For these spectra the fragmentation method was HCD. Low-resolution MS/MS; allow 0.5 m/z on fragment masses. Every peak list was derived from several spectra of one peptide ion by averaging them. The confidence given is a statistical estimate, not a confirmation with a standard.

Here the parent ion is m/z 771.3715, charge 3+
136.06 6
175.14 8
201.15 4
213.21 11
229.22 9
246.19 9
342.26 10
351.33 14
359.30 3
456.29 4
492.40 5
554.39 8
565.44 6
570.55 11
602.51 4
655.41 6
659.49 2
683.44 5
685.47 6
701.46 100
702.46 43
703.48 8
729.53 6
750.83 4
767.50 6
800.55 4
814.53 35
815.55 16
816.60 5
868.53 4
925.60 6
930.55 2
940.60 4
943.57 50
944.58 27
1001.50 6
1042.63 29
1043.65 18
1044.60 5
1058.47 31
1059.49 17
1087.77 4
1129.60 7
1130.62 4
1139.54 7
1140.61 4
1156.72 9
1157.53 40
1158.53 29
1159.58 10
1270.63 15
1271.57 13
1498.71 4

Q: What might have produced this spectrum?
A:
* AHTDETGSSDGVLVELPTQEAR (confidence 99%)

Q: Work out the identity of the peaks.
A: 175.14 y1; 213.21 b4++; 229.22 y2-NH3; 246.19 y2; 351.33 y6++; 554.39 b5; 570.55 b12-H2O++; 655.41 b6; 683.44 y6-H2O; 685.47 b14++; 701.46 y6; 702.46 y6 13C; 814.53 y7; 815.55 y7 13C; 868.53 b9-H2O; 925.60 y8-H2O; 943.57 y8; 1001.50 b10; 1042.63 y9; 1043.65 y9 13C; 1058.47 b11; 1059.49 b11 13C; 1139.54 b12-H2O; 1140.61 b12-H2O 13C; 1157.53 b12; 1158.53 b12 13C; 1270.63 b13; 1271.57 b13 13C; 1498.71 b15

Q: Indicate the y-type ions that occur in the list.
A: y1, y2, y6, y7, y8 and y9.

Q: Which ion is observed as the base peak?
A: m/z 701.46 represents y6, namely the last 6 residues (PTQEAR), charge 1+.